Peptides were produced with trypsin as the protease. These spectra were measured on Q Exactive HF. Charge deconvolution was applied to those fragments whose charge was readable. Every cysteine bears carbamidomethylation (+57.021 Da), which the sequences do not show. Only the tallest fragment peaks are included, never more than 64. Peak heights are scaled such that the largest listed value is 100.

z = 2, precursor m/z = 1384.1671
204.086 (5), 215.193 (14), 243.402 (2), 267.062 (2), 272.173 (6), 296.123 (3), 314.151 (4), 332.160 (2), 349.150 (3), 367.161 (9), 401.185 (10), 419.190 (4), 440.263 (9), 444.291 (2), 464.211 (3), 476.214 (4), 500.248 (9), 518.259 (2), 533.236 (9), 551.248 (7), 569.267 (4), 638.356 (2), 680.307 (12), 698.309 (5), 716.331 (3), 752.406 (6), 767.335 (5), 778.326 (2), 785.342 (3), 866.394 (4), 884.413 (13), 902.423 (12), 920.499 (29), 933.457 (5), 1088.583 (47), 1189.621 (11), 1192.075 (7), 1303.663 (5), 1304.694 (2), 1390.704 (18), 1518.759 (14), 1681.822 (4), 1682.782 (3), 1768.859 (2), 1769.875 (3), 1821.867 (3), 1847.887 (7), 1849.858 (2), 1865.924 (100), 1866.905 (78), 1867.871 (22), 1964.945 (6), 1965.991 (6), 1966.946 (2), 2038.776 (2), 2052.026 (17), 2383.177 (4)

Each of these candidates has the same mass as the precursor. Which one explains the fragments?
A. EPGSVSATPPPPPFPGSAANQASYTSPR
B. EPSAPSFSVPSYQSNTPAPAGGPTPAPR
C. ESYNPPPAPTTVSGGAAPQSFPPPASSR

EPSAPSFSVPSYQSNTPAPAGGPTPAPR (B).

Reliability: 99%
Peak identities: y2 = 272.173, b3-H2O = 296.123, internal PSF-H2O = 314.151, internal PSF = 332.160, b4-H2O = 367.161, internal PSFS = 419.190, y4 = 440.263, b5-H2O = 464.211, internal PSYQ = 476.214, internal PSFSV = 518.259, b6-H2O = 551.248, b6 = 569.267, y6 = 638.356, b7-H2O = 698.309, b7 = 716.331, y8 = 752.406, b8-H2O = 785.342, b9-H2O = 884.413, b9 = 902.423, y10 = 920.499, y19(2+) = 933.457, y12 = 1088.583, y13 = 1189.621, y24(2+) = 1192.075, y14 = 1303.663, y15 = 1390.704, y16 = 1518.759, y17 = 1681.822, y18 = 1768.859, y18 M+1 = 1769.875, y19-H2O = 1847.887, y19 = 1865.924, y20 = 1964.945, y21 = 2052.026, y24 = 2383.177